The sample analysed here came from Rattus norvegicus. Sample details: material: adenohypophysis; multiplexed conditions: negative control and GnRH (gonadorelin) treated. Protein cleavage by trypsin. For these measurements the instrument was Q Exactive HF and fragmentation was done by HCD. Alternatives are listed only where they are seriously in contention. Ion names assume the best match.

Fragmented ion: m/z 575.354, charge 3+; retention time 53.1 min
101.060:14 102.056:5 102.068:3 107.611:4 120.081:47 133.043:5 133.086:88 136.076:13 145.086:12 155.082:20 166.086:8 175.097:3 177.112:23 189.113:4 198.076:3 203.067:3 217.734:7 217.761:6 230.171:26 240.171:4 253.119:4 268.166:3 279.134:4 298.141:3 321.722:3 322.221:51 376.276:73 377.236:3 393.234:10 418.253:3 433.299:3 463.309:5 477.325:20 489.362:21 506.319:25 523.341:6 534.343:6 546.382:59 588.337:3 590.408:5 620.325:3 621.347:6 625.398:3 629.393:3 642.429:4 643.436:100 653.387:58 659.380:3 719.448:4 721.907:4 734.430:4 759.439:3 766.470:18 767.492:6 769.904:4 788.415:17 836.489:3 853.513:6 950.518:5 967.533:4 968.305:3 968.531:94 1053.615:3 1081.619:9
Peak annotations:
ion	m/z
y1	376.276
y2	489.362
y3	546.382
y4	643.436
y4++	322.221
b1	393.234
b2	506.319
b3	653.387
b4	766.470
b6	968.531
b7	1081.619
b6-H2O	950.518
a3	625.398
a7	1053.615
PG internal	155.082
SD internal	203.067
LPG internal	268.166
Imm-F	120.081
Imm-Y	136.076
tag ion	230.171
Best candidate: [TMT6plex]-YLFLSDLPGIK[TMT6plex]
Confidence: 99%
Alternatives: none in contention
PTMs: a TMT 6/10/11-plex tag on the N-terminus and a TMT 6/10/11-plex tag on K11
Cleavages seen: 9 of 10
From protein: ATP synthase subunit s, mitochondrial (Dmac2l, Q5XIM4)
Neutral mass: 1723.040 Da
Residues whose order the peaks leave open: S5-D6